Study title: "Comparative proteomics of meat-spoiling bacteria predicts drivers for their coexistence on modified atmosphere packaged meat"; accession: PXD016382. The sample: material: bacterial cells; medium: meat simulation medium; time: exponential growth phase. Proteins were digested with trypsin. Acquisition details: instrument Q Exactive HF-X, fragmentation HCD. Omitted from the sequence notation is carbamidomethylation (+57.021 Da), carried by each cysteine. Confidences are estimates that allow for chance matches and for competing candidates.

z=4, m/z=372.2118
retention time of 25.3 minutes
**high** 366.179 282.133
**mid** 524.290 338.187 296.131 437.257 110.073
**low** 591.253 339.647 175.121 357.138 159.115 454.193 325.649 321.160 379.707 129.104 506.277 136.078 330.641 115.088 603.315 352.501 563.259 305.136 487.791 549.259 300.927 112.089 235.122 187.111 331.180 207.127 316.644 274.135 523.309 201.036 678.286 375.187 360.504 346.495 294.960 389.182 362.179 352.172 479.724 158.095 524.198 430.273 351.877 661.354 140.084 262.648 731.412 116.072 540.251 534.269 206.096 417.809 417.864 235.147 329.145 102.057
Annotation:
175.121: y1
603.315: y5
731.412: y6
158.095: y1-NH3
Suggested sequence: KQAQEAVKDEAIR (90%)
Mods: none; Theoretical neutral mass: 1484.7947 Da; Bonds covered: 3 of 12; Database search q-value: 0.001; Observed mass: 1484.818 Da; Residues whose order the peaks leave open: K1-V7, D9-I12